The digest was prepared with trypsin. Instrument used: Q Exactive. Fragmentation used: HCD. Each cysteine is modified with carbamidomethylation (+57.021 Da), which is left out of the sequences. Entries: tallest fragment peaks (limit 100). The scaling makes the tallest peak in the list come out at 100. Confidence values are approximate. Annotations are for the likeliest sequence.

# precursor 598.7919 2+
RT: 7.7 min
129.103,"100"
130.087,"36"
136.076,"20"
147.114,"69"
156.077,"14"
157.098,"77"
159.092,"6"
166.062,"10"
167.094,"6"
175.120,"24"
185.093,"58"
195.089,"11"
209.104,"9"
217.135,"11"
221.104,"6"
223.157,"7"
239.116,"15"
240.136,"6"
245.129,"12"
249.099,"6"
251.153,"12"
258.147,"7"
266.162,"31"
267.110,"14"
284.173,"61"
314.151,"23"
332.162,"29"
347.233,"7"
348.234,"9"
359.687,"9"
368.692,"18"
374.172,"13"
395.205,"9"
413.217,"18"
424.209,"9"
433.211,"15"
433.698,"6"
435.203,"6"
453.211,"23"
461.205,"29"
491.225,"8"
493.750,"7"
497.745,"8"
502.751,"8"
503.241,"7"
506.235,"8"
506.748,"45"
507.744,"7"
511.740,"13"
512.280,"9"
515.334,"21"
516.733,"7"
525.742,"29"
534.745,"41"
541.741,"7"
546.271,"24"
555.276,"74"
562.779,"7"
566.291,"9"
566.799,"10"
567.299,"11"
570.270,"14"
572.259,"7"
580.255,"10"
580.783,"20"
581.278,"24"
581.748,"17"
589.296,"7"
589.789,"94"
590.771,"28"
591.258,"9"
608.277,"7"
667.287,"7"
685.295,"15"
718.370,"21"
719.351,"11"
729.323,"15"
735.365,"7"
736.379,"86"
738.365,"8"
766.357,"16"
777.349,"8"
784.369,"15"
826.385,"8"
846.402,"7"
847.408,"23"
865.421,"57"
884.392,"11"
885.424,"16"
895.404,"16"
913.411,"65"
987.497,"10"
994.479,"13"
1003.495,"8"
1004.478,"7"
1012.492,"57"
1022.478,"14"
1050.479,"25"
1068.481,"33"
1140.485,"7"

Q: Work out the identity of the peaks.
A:
* 129.103 = y1-H2O
* 130.087 = y1-NH3
* 147.114 = y1
* 157.098 = a2
* 185.093 = b2
* 217.135 = int(PF-CO)
* 239.116 = int(EH-CO)
* 245.129 = int(PF)
* 249.099 = int(EH-H2O)
* 266.162 = y2-H2O
* 267.110 = int(EH)
* 284.173 = y2
* 314.151 = b3-H2O
* 332.162 = b3
* 359.687 = y6-H2O^2
* 368.692 = y6^2
* 374.172 = int(PFE)
* 395.205 = y3-H2O
* 413.217 = y3
* 424.209 = y7-H2O^2
* 433.211 = y7^2
* 453.211 = int(EHSV)
* 461.205 = b4
* 497.745 = y8-H2O^2
* 506.748 = y8^2
* 512.280 = y4
* 516.733 = b9-H2O^2
* 525.742 = b9^2
* 546.271 = y9-H2O^2
* 555.276 = y9^2
* 580.255 = b5-H2O
* 589.789 = prec-H2O^2
* 667.287 = b6-H2O
* 685.295 = b6
* 718.370 = y6-H2O
* 719.351 = y6-NH3
* 736.379 = y6
* 766.357 = b7-H2O
* 784.369 = b7
* 847.408 = y7-H2O
* 865.421 = y7
* 895.404 = b8-H2O
* 913.411 = b8
* 994.479 = y8-H2O
* 1012.492 = y8
* 1022.478 = a9
* 1050.479 = b9

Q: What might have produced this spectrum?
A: SPFEHSVEHK (0.99)

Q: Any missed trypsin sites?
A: None were missed.

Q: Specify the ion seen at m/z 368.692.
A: m/z: 368.692 | Ion: y6^2 | Description: the last 6 residues (HSVEHK), charge 2+

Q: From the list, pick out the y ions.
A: y1, y2, y3, y4, y6, y7, y8 and y9.